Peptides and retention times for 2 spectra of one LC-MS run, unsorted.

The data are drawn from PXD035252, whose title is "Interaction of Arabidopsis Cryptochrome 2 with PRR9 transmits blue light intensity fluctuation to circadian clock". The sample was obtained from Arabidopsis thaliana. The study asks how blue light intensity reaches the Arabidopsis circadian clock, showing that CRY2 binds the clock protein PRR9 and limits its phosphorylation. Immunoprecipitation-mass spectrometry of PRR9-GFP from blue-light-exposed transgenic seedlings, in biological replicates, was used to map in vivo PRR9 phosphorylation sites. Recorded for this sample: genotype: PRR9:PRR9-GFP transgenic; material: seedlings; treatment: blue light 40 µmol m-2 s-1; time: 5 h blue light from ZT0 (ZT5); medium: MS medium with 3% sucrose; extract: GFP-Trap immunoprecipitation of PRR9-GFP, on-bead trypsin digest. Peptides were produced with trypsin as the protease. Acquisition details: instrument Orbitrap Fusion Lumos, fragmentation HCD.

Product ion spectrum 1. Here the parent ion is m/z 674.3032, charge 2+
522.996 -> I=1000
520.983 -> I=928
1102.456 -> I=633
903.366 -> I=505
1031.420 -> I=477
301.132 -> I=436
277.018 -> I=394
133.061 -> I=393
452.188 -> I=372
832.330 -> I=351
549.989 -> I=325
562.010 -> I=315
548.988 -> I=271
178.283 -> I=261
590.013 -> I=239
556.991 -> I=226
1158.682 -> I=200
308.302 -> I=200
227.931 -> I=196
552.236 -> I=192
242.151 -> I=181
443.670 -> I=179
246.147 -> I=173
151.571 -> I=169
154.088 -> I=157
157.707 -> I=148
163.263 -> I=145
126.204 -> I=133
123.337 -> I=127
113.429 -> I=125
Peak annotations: 133.061 (y1), 246.147 (y2), 301.132 (b2), 832.330 (b8), 903.366 (b9), 452.188 (b9^2), 1031.420 (b10), 1102.456 (b11), 443.670 (b9-NH3^2)
Interpretation: YHSDQGSGAQAIN, 90%
Elution time: 18.3 minutes

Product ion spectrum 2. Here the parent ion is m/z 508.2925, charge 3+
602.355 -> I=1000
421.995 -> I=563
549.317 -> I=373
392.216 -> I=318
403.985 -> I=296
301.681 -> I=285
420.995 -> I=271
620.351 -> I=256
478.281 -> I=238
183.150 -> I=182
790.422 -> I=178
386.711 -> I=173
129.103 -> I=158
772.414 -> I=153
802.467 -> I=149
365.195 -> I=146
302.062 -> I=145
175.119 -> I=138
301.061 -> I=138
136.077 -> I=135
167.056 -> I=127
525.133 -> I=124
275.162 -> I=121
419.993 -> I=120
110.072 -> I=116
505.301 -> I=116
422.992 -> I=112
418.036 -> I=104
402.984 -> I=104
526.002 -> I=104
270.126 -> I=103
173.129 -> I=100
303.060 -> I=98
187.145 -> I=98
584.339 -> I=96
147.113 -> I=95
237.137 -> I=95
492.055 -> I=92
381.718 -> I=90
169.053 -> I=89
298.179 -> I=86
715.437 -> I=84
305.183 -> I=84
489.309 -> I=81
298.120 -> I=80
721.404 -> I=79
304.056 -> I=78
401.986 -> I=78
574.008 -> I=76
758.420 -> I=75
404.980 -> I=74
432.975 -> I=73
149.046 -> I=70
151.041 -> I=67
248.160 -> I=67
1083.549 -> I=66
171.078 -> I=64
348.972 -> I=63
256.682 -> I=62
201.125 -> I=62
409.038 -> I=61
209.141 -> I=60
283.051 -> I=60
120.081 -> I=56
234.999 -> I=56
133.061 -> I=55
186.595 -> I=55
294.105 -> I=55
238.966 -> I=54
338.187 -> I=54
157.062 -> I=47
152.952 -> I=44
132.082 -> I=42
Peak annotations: 147.113 (y1), 248.160 (y2), 305.183 (y3), 392.216 (y4), 505.301 (y5), 602.355 (y6), 301.681 (y6^2), 715.437 (y7), 802.467 (y8), 237.137 (b2), 365.195 (b3), 478.281 (b4), 549.317 (b5), 275.162 (b5^2), 620.351 (b6), 721.404 (b7), 129.103 (y1-H2O), 584.339 (y6-H2O), 790.422 (b8-H2O), 209.141 (a2), 173.129 (int SL-CO), 201.125 (int SL), 298.179 (int SLP), 110.072 (imm(H))
Interpretation: HVQLAATSLPISGTK, 99%
Elution time: 59.0 minutes